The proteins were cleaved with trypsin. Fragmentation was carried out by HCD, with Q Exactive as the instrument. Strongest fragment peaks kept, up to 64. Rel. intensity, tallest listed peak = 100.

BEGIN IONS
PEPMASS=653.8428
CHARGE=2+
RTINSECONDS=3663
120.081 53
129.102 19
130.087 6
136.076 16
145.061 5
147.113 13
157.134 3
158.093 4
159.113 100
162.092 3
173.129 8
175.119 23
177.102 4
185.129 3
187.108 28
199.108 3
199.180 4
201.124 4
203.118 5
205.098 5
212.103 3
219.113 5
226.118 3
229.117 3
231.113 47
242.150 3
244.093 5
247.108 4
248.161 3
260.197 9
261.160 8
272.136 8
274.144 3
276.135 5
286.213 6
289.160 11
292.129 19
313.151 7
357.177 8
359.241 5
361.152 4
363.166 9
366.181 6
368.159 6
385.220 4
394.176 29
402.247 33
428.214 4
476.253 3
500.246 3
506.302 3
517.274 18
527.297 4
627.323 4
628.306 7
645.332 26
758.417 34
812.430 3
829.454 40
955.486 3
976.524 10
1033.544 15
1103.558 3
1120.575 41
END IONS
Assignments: 159.113 = a2 | 120.081 = Imm-F | 1120.575 = y10 | 829.454 = y7 | 758.417 = y6 | 402.247 = y3 | 187.108 = b2 | 645.332 = y5 | 175.119 = y1 | 292.129 = SGF internal | 517.274 = y4 | 1033.544 = y9 | 289.160 = y2 | 976.524 = y8 | 363.166 = SGFA internal | 272.136 = y2-NH3 | 357.177 = LQD internal | 628.306 = y5-NH3 | 313.151 = b4-H2O | 244.093 = QD internal | 276.135 = GFA internal | 219.113 = FA internal | 205.098 = GF internal | 145.061 = SG internal | 177.102 = GF-CO internal | 201.124 = DI-CO internal | 428.214 = ALQD internal | 627.323 = y5-H2O | 385.220 = y3-NH3 | 158.093 = y1-NH3 | 157.134 = AL-CO internal | 185.129 = AL internal | 500.246 = y4-NH3 | 1103.558 = y10-NH3 | 812.430 = y7-NH3 | 229.117 = DI internal | 242.150 = LQ internal
Candidate: SVSGFALQDINR (99%)
Mods: none
Formula: C56H91N17O19
Calculated mass: 1305.6677 Da
Precursor mass error: +2.5 ppm
Explained intensity: 71%
Bond coverage: 10 of 11
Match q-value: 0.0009
Measured neutral mass: 1305.671 Da
Specificity: one end was not made by the enzyme
Residues the ladder does not order: S1-V2